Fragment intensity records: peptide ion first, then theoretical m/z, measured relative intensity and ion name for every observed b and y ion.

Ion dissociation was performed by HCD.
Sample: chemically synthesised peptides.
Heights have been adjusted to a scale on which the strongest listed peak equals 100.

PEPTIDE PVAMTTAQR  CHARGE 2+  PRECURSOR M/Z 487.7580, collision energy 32
778.388 <100> y7 | 197.128 <30> b2 | 877.456 <24> y8 | 707.350 <23> y6 |
576.310 <20> y5 | 268.166 <19> b3 | 175.119 <6> y1 | 475.262 <6> y4 |
374.215 <2> y3 | 399.206 <1> b4

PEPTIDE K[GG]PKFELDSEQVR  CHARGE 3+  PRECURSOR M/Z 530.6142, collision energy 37
733.348 <100> y6 | 618.321 <94> y5 | 744.404 <42> b5 | 402.246 <39> y3 |
531.289 <28> y4 | 175.119 <25> y1 | 846.432 <25> y7 | 615.361 <16> b4 |
274.187 <15> y2 | 468.293 <9> b3 | 340.198 <8> b2 | 857.488 <7> b6 |
975.474 <5> y8 | 1122.543 <5> y9 | 972.515 <4> b7 | 372.706 <3> b5 2+ |
308.184 <2> b4 2+ | 309.664 <2> y5 2+ | 674.349 <2> y11 2+ | 234.650 <1> b3 2+

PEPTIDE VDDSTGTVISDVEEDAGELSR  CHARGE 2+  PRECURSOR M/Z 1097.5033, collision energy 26
1306.576 <100> y12 | 1419.660 <90> y13 | 1005.448 <30> y9 | 1518.728 <28> y14 |
1219.544 <26> y11 | 775.347 <20> b8 | 1104.517 <18> y10 | 1676.797 <18> y16 |
632.336 <17> y6 | 747.363 <15> y7 | 876.406 <14> y8 | 676.278 <11> b7 |
888.431 <11> b9 | 375.235 <9> y3 | 561.299 <9> y5 | 1619.776 <9> y15 |
262.151 <8> y2 | 175.119 <6> y1 | 889.426 <6> y17 2+ | 330.130 <5> b3 |
932.942 <5> y18 2+ | 518.209 <4> b5 | 975.463 <4> b10 | 1090.490 <4> b11 |
1189.558 <4> b12 | 417.162 <3> b4 | 504.278 <3> y4

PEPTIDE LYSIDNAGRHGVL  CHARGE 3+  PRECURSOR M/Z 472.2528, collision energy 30
569.802 <100> y11 2+ | 938.480 <48> y9 | 651.333 <40> y12 2+ | 638.373 <34> y6 |
469.744 <31> y9 2+ | 277.155 <25> b2 | 526.286 <22> y10 2+ | 823.453 <22> y8 |
412.230 <17> y8 2+ | 709.410 <17> y7 | 132.102 <16> y1 | 642.328 <11> b12 2+ |
425.251 <10> y4 | 231.170 <4> y2 | 1051.564 <4> y10 | 364.187 <3> b3 |
581.352 <3> y5 | 592.794 <3> b11 2+ | 288.192 <2> y3 | 355.209 <1> y7 2+ |
1138.596 <1> y11

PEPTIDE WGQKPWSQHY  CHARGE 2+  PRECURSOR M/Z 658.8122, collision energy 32
817.363 <100> y6 | 319.140 <59> y2 | 372.167 <23> b3 | 534.231 <21> y4 |
945.458 <17> y7 | 998.484 <17> b8 | 720.310 <13> y5 | 244.108 <12> b2 |
568.275 <9> b9 2+ | 1130.538 <8> y9 | 473.233 <5> y7 2+ | 870.426 <5> b7 |
182.081 <4> y1 | 500.262 <4> b4 | 565.773 <4> y9 2+ | 447.199 <3> y3

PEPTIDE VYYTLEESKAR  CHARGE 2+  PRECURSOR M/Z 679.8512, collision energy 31
1096.563 <100> y9 | 933.500 <88> y8 | 263.139 <70> b2 | 719.368 <68> y6 |
548.785 <64> y9 2+ | 832.452 <60> y7 | 630.317 <34> y10 2+ | 590.326 <30> y5 |
467.254 <20> y8 2+ | 461.283 <19> y4 | 426.202 <11> b3 | 416.730 <10> y7 2+ |
1259.627 <9> y10 | 527.250 <8> b4 | 175.119 <7> y1 | 246.156 <7> y2 |
360.188 <6> y6 2+ | 374.251 <4> y3 | 640.334 <2> b5

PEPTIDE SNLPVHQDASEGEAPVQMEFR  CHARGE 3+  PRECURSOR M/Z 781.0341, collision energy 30
906.450 <100> y7 | 202.082 <33> b2 | 453.729 <28> y7 2+ | 710.329 <28> y5 |
977.487 <21> y8 | 809.397 <13> y6 | 322.187 <12> y2 | 582.270 <12> y4 |
1163.551 <11> y10 | 962.469 <10> b9 | 1435.645 <8> b14 | 489.247 <7> y8 2+ |
1049.501 <7> b10 | 1178.544 <6> b11 | 1235.565 <6> b12 | 1364.608 <6> b13 |
175.119 <5> y1 | 315.166 <5> b3 | 891.432 <5> b8 | 1106.530 <4> y9 |
451.230 <3> y3 | 618.286 <3> b12 2+ | 682.807 <3> b13 2+ | 1013.968 <3> y18 2+ |
776.405 <2> b7 | 718.326 <1> b14 2+

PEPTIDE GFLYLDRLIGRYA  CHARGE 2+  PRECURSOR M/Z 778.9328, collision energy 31
424.759 <100> y7 2+ | 318.181 <30> b3 | 205.097 <10> b2 | 676.888 <10> y11 2+ |
848.510 <10> y7 | 963.537 <10> y8

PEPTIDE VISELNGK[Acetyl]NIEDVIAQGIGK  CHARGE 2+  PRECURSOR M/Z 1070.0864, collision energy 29
573.336 <100> y6 | 374.240 <85> y4 | 1029.557 <54> y10 | 1256.684 <54> y12 |
204.134 <48> y2 | 686.420 <42> y7 | 502.298 <37> y5 | 429.234 <35> b4 |
1483.812 <34> y14 | 213.160 <33> b2 | 900.515 <26> y9 | 1142.642 <23> y11 |
1597.854 <21> y15 | 785.488 <19> y8 | 300.192 <15> b3 | 542.318 <14> b5 |
317.218 <13> y3 | 883.488 <13> b8 | 1110.615 <12> b10 | 656.361 <10> b6 |
713.383 <10> b7 | 1426.790 <10> y13 | 997.531 <9> b9 | 1239.658 <7> b11 |
147.113 <6> y1 | 1354.685 <3> b12 | 620.333 <2> b11 2+ | 1453.753 <2> b13

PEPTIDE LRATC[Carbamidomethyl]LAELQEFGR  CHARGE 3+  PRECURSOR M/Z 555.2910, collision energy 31
915.472 <100> b8 | 636.310 <99> y5 | 508.251 <64> y4 | 749.394 <62> y6 |
878.437 <59> y7 | 602.308 <57> b5 | 715.392 <54> b6 | 786.429 <43> b7 |
379.209 <38> y3 | 949.474 <24> y8 | 232.140 <17> y2 | 358.200 <14> b6 2+ |
393.718 <13> b7 2+ | 301.658 <12> b5 2+ | 1028.556 <11> b9 | 458.239 <10> b8 2+ |
375.201 <9> y6 2+ | 175.119 <7> y1 | 442.277 <6> b4 | 318.659 <3> y5 2+ |
514.781 <3> b9 2+ | 270.192 <2> b2 | 341.230 <2> b3 | 643.332 <2> b11 2+ |
1062.558 <2> y9 | 1156.614 <2> b10

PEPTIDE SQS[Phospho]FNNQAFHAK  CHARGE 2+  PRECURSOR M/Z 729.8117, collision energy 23
622.266 <100> y10 2+ | 929.459 <87> y8 | 355.209 <74> y3 | 216.098 <67> b2 |
815.416 <62> y7 | 1076.527 <62> y9 | 502.277 <60> y4 | 218.150 <47> y2 |
1243.526 <43> y10 | 383.096 <37> b3 | 701.373 <33> y6 | 1241.474 <33> b10 |
147.113 <32> y1 | 1312.511 <22> b11

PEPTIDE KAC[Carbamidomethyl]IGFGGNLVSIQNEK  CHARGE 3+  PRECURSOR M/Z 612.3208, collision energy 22
718.373 <100> y6 | 509.761 <42> b10 2+ | 817.441 <40> y7 | 1018.514 <28> b10 |
905.430 <27> b9 | 559.295 <15> b11 2+ | 453.219 <13> b9 2+ | 631.341 <12> y5 |
409.224 <11> y7 2+ | 518.257 <9> y4 | 390.198 <5> y3 | 359.690 <4> y6 2+ |
473.254 <4> b4 | 602.811 <4> b12 2+ | 677.344 <3> b6 | 791.387 <3> b8 |
1117.582 <3> b11 | 465.766 <2> y8 2+ | 930.525 <2> y8 | 522.788 <1> y9 2+ |
530.276 <1> b5 | 659.353 <1> b13 2+ | 734.365 <1> b7 | 844.925 <1> b16 2+

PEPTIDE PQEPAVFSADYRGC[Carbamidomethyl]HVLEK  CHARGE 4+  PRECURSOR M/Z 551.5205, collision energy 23
717.843 <100> y12 2+ | 791.378 <75> y13 2+ | 622.320 <73> b6 | 523.251 <62> b5 |
527.921 <54> y13 3+ | 674.327 <33> y11 2+ | 638.809 <17> y10 2+ | 478.898 <15> y12 3+ |
355.161 <13> b3 | 581.295 <12> y9 2+ | 769.388 <8> b7 | 452.214 <6> b4 |
560.944 <6> y14 3+ | 840.912 <6> y14 2+ | 226.119 <4> b2 | 387.866 <4> y9 3+ |
616.974 <4> y16 3+ | 686.323 <2> b18 3+

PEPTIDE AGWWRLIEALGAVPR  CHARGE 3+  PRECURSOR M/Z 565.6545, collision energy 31
499.299 <100> y5 | 1083.573 <19> b9 | 612.383 <17> y6 | 812.462 <14> y8 |
442.277 <13> y4 | 690.909 <12> y12 2+ | 683.420 <11> y7 | 1012.536 <11> b8 |
506.772 <10> b8 2+ | 272.172 <8> y2 | 770.410 <8> b6 | 371.240 <7> y3 |
542.290 <6> b9 2+ | 883.494 <5> b7 | 306.695 <4> y6 2+ | 385.708 <4> b6 2+ |
657.326 <4> b5 | 783.949 <4> y13 2+ | 597.870 <3> y11 2+ | 129.066 <2> b2 |
175.119 <2> y1 | 315.145 <2> b3 | 329.166 <1> b5 2+